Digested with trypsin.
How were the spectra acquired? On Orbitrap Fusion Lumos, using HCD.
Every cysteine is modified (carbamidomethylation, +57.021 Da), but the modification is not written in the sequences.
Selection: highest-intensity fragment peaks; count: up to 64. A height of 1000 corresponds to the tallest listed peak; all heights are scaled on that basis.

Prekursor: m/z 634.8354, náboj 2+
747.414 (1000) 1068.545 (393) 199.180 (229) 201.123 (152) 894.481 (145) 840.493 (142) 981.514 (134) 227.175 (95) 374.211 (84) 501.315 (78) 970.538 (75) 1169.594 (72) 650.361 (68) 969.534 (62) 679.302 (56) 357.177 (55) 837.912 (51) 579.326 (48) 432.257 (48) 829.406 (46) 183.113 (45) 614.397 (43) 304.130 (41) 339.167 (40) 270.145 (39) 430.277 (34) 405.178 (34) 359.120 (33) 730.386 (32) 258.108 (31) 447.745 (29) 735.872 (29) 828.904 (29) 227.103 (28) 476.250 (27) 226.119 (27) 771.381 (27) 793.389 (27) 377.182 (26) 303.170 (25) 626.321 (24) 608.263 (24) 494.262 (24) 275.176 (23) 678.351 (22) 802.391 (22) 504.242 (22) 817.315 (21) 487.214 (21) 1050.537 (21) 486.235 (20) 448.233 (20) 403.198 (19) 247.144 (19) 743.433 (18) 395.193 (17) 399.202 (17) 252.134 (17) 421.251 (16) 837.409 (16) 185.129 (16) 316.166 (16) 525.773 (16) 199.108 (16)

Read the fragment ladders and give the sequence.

From precursor m/z 634.8354 and charge 2+, the neutral mass comes to 1267.656 Da.

Start at 19.018 (water plus a proton) and follow the y series from the C-terminus:
y? 432.257: +413.239 = residues left unassigned
y? 579.326: +147.069 = F
y? 650.361: +71.035 = A
y? 747.414: +97.053 = P
y? 894.481: +147.067 = F
y? 981.514: +87.033 = S
y? 1068.545: +87.031 = S
y? 1169.594: +101.049 = T
Gap between the last y ion and the whole peptide (MH+): 99.07 = V

b-ion ladder, read starting at the N-terminus, from a single proton (1.007):
b2 201.123: +200.116 = a gap that fits L/I + S, or T + V (order open)
b? 837.409: +636.286 = residues left unassigned
What remains between the final b ion and the whole peptide (MH+, less water)? 413.24 = residues left unassigned

Putting the steps together: VTSSFPAF[gap 413.239]. This is not a full sequence.

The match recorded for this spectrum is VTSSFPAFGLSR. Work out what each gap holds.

- GLSR: calculated 413.239, observed 413.239
Calculated mass 1267.656 Da; observed 1267.656 Da.

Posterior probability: 99%
Peak identities: 183.113 [b2-H2O], 201.123 [b2], 270.145 [b3-H2O], 316.166 [FPA internal], 357.177 [b4-H2O], 374.211 [y7^2], 403.198 [SFPA internal], 432.257 [y4], 447.745 [y8^2], 504.242 [b5-H2O], 525.773 [y10-H2O^2], 579.326 [y5], 626.321 [p-NH3^2], 650.361 [y6], 730.386 [y7-NH3], 747.414 [y7], 837.409 [b8], 894.481 [y8], 981.514 [y9], 1050.537 [y10-H2O], 1068.545 [y10], 1169.594 [y11]